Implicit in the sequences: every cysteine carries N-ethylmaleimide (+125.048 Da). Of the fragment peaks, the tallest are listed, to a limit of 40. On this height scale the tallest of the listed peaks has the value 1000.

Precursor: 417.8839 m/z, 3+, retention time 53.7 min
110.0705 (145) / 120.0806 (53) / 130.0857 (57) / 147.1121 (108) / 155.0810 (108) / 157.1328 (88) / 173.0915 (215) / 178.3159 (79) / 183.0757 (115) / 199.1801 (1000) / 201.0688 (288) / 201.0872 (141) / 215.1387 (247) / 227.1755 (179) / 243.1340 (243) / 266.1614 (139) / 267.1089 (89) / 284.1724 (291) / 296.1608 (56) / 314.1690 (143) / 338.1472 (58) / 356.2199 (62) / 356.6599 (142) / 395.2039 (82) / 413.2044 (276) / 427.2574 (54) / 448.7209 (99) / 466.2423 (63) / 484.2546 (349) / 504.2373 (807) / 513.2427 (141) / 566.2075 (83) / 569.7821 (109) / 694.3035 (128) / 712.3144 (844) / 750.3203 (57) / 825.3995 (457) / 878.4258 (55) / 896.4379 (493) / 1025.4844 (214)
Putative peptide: LIEALCAEHK
Reliability: secure
Lower-ranked matches: nothing close
Modified residues: only the fixed ones; Molecular formula: C55H90N14O17S; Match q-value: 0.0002; Neutral mass: 1250.630 Da; Residues the ladder does not order: A7-E8
Ion assignments: 110.0705 is imm(H); 130.0857 is y(1)-NH3; 147.1121 is y(1); 173.0915 is EA-CO internal; 183.0757 is EA-H2O internal; 199.1801 is a(2); 201.0872 is EA internal; 215.1387 is IE-CO internal; 227.1755 is b(2); 243.1340 is IE internal; 266.1614 is y(2)-H2O; 267.1089 is EH internal; 284.1724 is y(2); 338.1472 is AEH internal; 356.2199 is b(3); 356.6599 is y(5)++; 395.2039 is y(3)-H2O; 413.2044 is y(6)++; 427.2574 is b(4); 448.7209 is y(7)++; 466.2423 is y(4)-H2O; 484.2546 is y(4); 504.2373 is y(8)-H2O++; 513.2427 is y(8)++; 566.2075 is CAEH internal; 569.7821 is y(9)++; 694.3035 is y(5)-H2O; 712.3144 is y(5); 825.3995 is y(6); 878.4258 is y(7)-H2O; 896.4379 is y(7); 1025.4844 is y(8)

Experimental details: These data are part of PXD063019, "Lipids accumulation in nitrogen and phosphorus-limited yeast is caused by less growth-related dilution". Species in the dataset: Yarrowia lipolytica and Rhodotorula toruloides. The digestion used trypsin. MS/MS fragmentation: HCD.